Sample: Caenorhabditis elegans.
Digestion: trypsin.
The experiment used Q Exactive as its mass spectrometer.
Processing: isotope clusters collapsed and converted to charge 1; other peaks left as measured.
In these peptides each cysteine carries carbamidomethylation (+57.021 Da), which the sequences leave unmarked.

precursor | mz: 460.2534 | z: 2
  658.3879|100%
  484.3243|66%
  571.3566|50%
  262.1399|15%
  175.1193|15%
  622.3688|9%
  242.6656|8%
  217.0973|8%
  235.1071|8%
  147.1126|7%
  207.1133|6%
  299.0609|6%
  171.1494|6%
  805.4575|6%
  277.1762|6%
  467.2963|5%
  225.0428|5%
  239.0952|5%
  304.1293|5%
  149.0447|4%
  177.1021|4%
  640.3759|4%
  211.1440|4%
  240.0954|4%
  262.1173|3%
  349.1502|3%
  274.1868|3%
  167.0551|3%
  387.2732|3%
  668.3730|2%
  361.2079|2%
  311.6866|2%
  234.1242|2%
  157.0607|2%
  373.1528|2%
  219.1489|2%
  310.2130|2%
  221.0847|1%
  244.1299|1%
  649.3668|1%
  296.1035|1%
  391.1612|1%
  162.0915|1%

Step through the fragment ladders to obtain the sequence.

For precursor m/z 460.2534 and charge 2+: neutral mass 918.492 Da.

y series, read from the C-terminus, starting from water plus a proton (19.018):
y1 175.1193: +156.1015 = R
y2 274.1868: +99.0675 = V
y3 387.2732: +113.0864 = L/I
y4 484.3243: +97.0511 = P
y5 571.3566: +87.0323 = S
y6 658.3879: +87.0313 = S
y7 805.4575: +147.0696 = F
How far from the last y ion to MH+? 114.04 = maybe N, or G + G

For the b series, read from the N-terminus and start from a proton (1.007):
b(n) 262.1173: +261.1100 = a mass that would fit F + N
b(n) 349.1502: +87.0329 = S

Together the steps give [114.04 Da]FSSPLVR, with each open stretch written as its mass. Any L could be I.

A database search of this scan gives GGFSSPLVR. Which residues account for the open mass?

114.04: GG, 114.043 by calculation
Total: 918.492 Da calculated, 918.492 Da from the precursor.

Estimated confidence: confident
What each peak is:
| m/z | ion |
|---|---|
| 175.1193 | y1 |
| 207.1133 | int(FS-CO) |
| 211.1440 | int(PL) |
| 217.0973 | int(FS-H2O) |
| 234.1242 | a3 |
| 235.1071 | int(FS) |
| 242.6656 | y4 2+ |
| 262.1173 | b3 |
| 274.1868 | y2 |
| 277.1762 | y5-H2O 2+ |
| 310.2130 | int(PLV) |
| 349.1502 | b4 |
| 387.2732 | y3 |
| 467.2963 | y4-NH3 |
| 484.3243 | y4 |
| 571.3566 | y5 |
| 640.3759 | y6-H2O |
| 658.3879 | y6 |
| 805.4575 | y7 |